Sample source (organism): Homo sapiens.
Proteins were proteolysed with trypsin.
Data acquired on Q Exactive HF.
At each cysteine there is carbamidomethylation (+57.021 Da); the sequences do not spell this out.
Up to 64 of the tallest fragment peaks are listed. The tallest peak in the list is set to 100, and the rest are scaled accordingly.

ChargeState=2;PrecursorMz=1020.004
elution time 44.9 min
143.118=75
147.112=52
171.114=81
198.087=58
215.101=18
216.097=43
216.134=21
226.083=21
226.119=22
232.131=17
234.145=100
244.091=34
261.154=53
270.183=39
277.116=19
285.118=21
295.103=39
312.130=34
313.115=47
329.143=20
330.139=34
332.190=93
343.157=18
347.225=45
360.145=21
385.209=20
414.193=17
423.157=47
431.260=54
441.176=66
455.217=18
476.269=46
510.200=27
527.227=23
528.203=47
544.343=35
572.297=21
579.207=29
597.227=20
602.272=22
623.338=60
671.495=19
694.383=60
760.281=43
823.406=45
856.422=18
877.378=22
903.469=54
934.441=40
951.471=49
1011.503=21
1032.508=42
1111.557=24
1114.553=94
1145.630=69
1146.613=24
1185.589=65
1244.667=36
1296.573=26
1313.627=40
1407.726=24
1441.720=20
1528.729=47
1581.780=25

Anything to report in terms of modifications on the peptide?
Yes. On the peptide: deamidation on Q11.

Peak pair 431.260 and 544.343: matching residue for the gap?
That is a gap of 113.083, so it matches leucine or isoleucine (L/I) (residue mass 113.084).

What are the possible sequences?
{"QGGSQSSYVLQ(deam)TEELVANK": 0.99}

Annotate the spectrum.
147.112 [y1], 226.083 [b3-17], 261.154 [y2], 312.130 [b4-18], 313.115 [b4-17], 330.139 [b4], 332.190 [y3], 431.260 [y4], 441.176 [b5-17], 527.227 [b6-18], 528.203 [b6-17], 544.343 [y5], 903.469 [y8], 1032.508 [y9], 1244.667 [y11], 1407.726 [y12], 1581.780 [y14]

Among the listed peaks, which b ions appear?
b4.

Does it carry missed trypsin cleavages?
No site was missed.